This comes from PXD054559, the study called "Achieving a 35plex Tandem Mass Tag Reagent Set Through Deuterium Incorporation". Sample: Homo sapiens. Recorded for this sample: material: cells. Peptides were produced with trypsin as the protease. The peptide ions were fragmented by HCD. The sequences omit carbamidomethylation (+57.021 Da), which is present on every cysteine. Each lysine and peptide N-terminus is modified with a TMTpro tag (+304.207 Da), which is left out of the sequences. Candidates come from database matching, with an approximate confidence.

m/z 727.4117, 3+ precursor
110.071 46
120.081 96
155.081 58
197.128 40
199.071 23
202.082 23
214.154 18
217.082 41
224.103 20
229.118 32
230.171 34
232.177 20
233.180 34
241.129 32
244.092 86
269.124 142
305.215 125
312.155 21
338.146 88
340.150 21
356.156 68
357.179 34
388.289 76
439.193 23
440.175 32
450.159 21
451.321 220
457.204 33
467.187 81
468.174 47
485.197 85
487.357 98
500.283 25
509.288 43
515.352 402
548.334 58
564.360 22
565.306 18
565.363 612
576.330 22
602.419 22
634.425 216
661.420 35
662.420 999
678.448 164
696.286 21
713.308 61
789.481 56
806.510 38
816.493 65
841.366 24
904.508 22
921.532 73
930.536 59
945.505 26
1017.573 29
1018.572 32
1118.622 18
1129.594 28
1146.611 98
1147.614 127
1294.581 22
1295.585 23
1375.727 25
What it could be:
#1 PLFPGNSEIDQINK, very high, 99%
Modifications: only the fixed ones | Chemical formula: C86[13C]14H160N20[15N]4O29 | Monoisotopic mass: 2179.2134 Da | Order not shown by the fragments: P1-L2, P4-G5
Labelled peaks: 120.081 [F immonium], 155.081 [internal PG], 199.071 [internal SE-H2O], 202.082 [internal NS], 217.082 [internal SE], 229.118 [internal ID], 244.092 [internal DQ], 269.124 [internal PGN], 305.215 [intact tag], 356.156 [internal PGNS], 357.179 [internal IDQ], 451.321 [y1], 485.197 [internal PGNSE], 487.357 [a2], 515.352 [b2], 548.334 [y2-NH3], 565.363 [y2], 634.425 [a3], 661.420 [y3-NH3], 662.420 [b3], 678.448 [y3], 789.481 [y4-NH3], 806.510 [y4], 816.493 [b5], 904.508 [y5-NH3], 921.532 [y5], 930.536 [b6], 1017.573 [b7], 1018.572 [b7 13C], 1118.622 [a8], 1129.594 [b8-NH3], 1146.611 [b8], 1147.614 [b8 13C]